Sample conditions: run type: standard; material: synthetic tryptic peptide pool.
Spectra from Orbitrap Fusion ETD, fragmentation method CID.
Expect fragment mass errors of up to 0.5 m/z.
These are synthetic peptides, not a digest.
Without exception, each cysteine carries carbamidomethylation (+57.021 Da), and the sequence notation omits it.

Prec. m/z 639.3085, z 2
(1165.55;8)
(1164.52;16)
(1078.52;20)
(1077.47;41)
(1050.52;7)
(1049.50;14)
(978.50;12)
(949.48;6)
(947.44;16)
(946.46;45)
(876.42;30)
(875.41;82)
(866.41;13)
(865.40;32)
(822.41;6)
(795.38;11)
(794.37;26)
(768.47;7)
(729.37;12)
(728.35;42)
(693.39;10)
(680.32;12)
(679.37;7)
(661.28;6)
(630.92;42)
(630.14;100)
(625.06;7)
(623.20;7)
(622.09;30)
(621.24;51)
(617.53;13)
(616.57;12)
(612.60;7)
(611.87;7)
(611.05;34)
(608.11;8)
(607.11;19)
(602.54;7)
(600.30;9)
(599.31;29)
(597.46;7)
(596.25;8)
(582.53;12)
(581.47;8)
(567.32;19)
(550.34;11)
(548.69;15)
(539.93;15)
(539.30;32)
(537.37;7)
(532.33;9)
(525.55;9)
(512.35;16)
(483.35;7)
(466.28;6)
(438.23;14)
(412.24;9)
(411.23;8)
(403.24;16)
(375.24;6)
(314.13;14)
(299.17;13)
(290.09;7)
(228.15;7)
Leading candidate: ISMAFESTTYK, probability 99%
Mods: none; Formula: C57H88N12O19S; Intensity explained: 52%; Bonds covered: 8 of 10; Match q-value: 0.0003
Explained peaks:
mz,ion
630.14,precursor-H2O++
875.41,y7
946.46,y8
728.35,y6
1077.47,y9
539.30,y9++
876.42,y7 isotope
599.31,y5
1078.52,y9 isotope
947.44,y8 isotope
1164.52,y10
403.24,b4
512.35,y4
438.23,y7++
314.13,b3-H2O
729.37,y6 isotope
550.34,b5
600.30,y5 isotope
532.33,b5-H2O
411.23,y3
1165.55,y10 isotope
679.37,b6
375.24,a4
661.28,b6-H2O